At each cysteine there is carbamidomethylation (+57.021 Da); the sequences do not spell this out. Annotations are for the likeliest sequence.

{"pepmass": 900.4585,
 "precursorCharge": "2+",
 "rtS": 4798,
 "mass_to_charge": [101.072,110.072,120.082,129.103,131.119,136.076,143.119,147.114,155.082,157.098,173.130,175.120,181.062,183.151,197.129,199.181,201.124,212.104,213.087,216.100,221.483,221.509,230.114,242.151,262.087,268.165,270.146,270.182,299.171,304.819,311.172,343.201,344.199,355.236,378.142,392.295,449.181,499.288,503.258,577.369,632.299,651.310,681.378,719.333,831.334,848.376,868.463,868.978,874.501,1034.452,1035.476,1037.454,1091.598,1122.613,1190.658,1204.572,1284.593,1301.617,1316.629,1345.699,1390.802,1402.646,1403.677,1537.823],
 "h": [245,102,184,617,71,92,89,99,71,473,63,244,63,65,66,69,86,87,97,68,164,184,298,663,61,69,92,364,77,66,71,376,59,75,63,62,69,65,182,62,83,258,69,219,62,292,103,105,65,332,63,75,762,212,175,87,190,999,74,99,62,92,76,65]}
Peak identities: 147.114 y1 +K | 503.258 y4 +NQN | 632.299 y5 +E | 719.333 y6 +S | 848.376 y7 +E | 1034.452 y8 +W | 1204.572 y10 +GL | 1301.617 y11 +P | 651.310 y11²⁺ | 157.098 b1 +[Carbamyl]-I | 270.182 b2 +I | 499.288 b4 +QT | 1284.593 y11-NH3 | 129.103 a1 | 155.082 int(PG) | 212.104 int(QT-H2O) | 230.114 int(QT) | 242.151 int(IQ) | 268.165 int(PGL) | 343.201 int(IQT) | 101.072 imm Q
Possible identities:
1. [Carbamyl]-IIQTPGLWESENQNK (0.90)
Molecular formula: C78H122N22O27
Theoretical neutral mass: 1798.8850 Da
Mass error: +9.7 ppm
Intensity explained: 57%
Protein's organism: Homo sapiens
Order not fixed by the main ion series: Q3-T4, G6-L7, N12-N14

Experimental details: Source organism: Homo sapiens. Digestion of the proteins employed trypsin. Method used for fragmentation: HCD.